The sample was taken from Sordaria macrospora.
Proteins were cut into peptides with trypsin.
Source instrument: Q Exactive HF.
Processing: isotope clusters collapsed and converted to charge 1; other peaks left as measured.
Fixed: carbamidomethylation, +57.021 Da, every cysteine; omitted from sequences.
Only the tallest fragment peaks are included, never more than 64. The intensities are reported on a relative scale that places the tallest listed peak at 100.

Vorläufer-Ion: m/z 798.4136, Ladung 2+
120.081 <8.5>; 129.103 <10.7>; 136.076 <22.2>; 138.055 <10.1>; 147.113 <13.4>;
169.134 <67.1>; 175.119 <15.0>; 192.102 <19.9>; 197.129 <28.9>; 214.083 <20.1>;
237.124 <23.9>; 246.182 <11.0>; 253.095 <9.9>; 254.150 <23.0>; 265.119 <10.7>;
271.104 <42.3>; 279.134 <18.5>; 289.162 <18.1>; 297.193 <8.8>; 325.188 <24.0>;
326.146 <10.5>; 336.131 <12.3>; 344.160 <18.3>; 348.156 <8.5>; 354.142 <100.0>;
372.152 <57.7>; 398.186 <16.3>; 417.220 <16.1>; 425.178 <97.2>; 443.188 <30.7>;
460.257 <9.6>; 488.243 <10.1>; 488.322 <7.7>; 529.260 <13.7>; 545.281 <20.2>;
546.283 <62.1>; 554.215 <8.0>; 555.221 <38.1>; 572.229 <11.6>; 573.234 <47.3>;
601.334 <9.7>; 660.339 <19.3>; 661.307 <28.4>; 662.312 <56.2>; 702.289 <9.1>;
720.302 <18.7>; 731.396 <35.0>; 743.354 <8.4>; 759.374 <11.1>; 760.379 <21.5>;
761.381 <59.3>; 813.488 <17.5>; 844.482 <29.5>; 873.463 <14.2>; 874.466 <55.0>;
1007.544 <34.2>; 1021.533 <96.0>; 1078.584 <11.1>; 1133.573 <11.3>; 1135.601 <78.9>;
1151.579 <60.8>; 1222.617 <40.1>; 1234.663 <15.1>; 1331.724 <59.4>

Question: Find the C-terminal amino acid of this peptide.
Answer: Lysine (K).

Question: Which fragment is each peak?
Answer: 147.113 [y1 +K]; 246.182 [y2 +V]; 731.396 [y7]; 844.482 [y8 +L]; 1007.544 [y9 +Y]; 1078.584 [y10 +A]; 1135.601 [y11 +G]; 1234.663 [y12 +V]; 1331.724 [y13 +P]; 265.119 [b2 +YT]; 129.103 [y1-H2O]; 344.160 [b3-H2O]; 237.124 [a2]; 254.150 [int. PVG]; 325.188 [int. PVGA]; 601.334 [int. PVGAYL]; 136.076 [immonium Y]

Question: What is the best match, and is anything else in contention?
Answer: YTPVGAYLAGDEIVK (0.99)

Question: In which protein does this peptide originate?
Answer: Pyruvate carboxylase (SMACR_05967, A0A8S8ZUM7), residues 77 to 91.

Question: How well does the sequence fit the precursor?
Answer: Calculated m/z 798.4194 implies an error of -7.3 ppm.

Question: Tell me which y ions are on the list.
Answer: y1, y2, y7, y8, y9, y10, y11, y12 and y13.

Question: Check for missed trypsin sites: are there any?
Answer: Missed cleavages: none.